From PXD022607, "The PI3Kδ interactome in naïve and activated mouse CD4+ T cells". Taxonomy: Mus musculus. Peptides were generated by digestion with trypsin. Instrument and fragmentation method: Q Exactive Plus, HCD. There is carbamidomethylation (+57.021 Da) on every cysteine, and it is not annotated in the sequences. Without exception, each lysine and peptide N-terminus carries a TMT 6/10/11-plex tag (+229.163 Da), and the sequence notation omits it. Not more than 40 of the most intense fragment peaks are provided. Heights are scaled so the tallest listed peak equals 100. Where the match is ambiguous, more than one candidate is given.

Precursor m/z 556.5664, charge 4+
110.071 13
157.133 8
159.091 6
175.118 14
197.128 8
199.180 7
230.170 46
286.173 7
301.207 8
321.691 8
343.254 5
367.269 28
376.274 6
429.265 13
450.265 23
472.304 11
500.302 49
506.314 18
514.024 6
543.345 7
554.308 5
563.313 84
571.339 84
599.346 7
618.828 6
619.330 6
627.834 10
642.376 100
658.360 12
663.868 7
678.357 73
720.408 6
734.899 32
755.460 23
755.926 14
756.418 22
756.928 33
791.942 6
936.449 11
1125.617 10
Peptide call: AAGAAAIITEPEHTKER
Confidence in the match: 99%
PTMs: only the fixed ones; Elemental formula: C91[13C]8H165N25[15N]2O30; Precursor error: -2.7 ppm; Share of listed intensity explained: 73%; Source protein: Protein RCC2 (Rcc2, Q8BK67); Location: 76-92; Organism: Mus musculus
Explained peaks: imm(H) (110.071) | y1 (175.118) | intact tag (230.170) | b1 (301.207) | b3 (429.265) | y5++ (450.265) | a4 (472.304) | b4 (500.302) | a5 (543.345) | y7-H2O++ (554.308) | y7++ (563.313) | b5 (571.339) | y8-H2O++ (618.828) | y8-H2O++ M+1 (619.330) | y8++ (627.834) | b6 (642.376) | y9++ (678.357) | y10++ (734.899) | b7 (755.460) | y7 (1125.617)